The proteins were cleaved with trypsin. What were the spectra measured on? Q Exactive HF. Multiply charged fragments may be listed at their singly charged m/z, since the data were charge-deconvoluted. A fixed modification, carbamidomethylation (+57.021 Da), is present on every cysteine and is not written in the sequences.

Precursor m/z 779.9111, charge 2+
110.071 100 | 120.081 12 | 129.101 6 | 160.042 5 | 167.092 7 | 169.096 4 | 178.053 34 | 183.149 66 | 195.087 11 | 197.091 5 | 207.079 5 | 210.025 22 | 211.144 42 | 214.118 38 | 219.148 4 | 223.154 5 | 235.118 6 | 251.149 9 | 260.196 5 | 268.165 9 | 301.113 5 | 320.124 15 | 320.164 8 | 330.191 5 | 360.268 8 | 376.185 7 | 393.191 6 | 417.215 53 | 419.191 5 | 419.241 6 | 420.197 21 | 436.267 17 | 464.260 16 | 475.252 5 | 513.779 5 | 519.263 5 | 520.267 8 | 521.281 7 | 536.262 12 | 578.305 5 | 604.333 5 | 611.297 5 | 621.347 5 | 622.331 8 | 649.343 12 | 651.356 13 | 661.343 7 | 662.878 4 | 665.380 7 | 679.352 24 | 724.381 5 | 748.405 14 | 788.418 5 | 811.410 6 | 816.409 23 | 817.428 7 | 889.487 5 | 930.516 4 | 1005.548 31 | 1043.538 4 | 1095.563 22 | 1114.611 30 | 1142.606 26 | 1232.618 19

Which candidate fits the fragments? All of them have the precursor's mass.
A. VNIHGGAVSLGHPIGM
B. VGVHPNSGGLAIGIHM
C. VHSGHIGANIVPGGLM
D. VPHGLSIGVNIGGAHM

Which one? A, VNIHGGAVSLGHPIGM.

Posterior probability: 0.99
Fragment ions: 110.071 = imm(H), 183.149 = PI-CO internal, 417.215 = y(4), 211.144 = PI internal, 214.118 = b(2), 1005.548 = b(11), 1114.611 = a(12), 1142.606 = b(12), 1095.563 = y(12), 1232.618 = y(13), 436.267 = a(4), 464.260 = b(4), 748.405 = b(8), 649.343 = b(7), 195.087 = HG internal, 251.149 = IH internal, 268.165 = PIG internal, 320.164 = y(3), 817.428 = b(9)-H2O, 167.092 = HG-CO internal, 521.281 = b(5), 811.410 = y(8), 235.118 = HP internal, 207.079 = y(2), 578.305 = b(6), 611.297 = y(6), 197.091 = b(2)-NH3, 621.347 = a(7), 223.154 = IH-CO internal, 724.381 = y(7), 930.516 = b(10)-H2O